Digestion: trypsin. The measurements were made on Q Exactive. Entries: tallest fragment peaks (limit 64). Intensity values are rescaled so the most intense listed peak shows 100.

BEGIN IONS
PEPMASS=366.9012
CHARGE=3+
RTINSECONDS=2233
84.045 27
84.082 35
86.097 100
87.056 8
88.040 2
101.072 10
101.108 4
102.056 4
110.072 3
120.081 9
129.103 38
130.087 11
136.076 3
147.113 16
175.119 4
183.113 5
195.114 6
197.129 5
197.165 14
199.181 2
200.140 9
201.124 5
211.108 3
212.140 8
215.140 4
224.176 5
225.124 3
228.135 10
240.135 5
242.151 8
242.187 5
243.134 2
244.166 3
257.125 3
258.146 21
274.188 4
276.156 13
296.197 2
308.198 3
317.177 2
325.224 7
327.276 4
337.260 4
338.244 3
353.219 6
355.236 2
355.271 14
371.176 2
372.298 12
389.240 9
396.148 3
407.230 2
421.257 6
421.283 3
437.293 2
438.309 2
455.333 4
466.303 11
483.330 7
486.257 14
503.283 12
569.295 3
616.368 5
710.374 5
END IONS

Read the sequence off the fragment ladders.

Precursor m/z 366.9012, charge 3+, neutral mass 1097.682 Da.

We read the y series from the C-terminus, starting from water plus a proton (19.018):
y1 147.113: +128.095 = K
y2 276.156: +129.043 = E
y3 389.240: +113.084 = L/I
y4 503.283: +114.043 = N
y5 616.368: +113.085 = L/I
The gap from the last y ion to the whole peptide (MH+) is 482.32, which corresponds to residues left unassigned

Reading the b ions from the N-terminus, with a proton (1.007) as the start:
b2 242.187: +241.180 = tentatively K + L/I, order unknown
b3 355.271: +113.084 = L/I
b4 483.330: +128.059 = Q

From these steps alone: (241.180 Da)LQLNLEK. Leu and Ile weigh the same, so both are written L.

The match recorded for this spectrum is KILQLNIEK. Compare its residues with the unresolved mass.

KI weighs 241.179, for the gap of 241.180.
The whole peptide comes to 1097.681 Da, against 1097.682 measured.

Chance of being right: 99%
Peaks accounted for: [(86.097, "imm(L/I)"), (129.103, "y1-18"), (84.082, "imm(K-17)"), (84.045, "imm(E-18)"), (258.146, "y2-18"), (147.113, "y1"), (486.257, "y4-17"), (355.271, "b3"), (276.156, "y2"), (503.283, "y4"), (466.303, "b4-17"), (130.087, "y1-17"), (228.135, "int LN"), (101.072, "imm(Q)"), (200.140, "int LN-28"), (389.240, "y3"), (87.056, "imm(N)"), (242.151, "int LQ"), (483.330, "b4"), (242.187, "b2"), (616.368, "y5"), (224.176, "b2-18"), (337.260, "b3-18"), (101.108, "a1"), (215.140, "int IE-28"), (102.056, "imm(E)"), (327.276, "a3"), (455.333, "a4"), (225.124, "int IE-18"), (338.244, "b3-17"), (243.134, "int IE"), (355.236, "int ILQ")]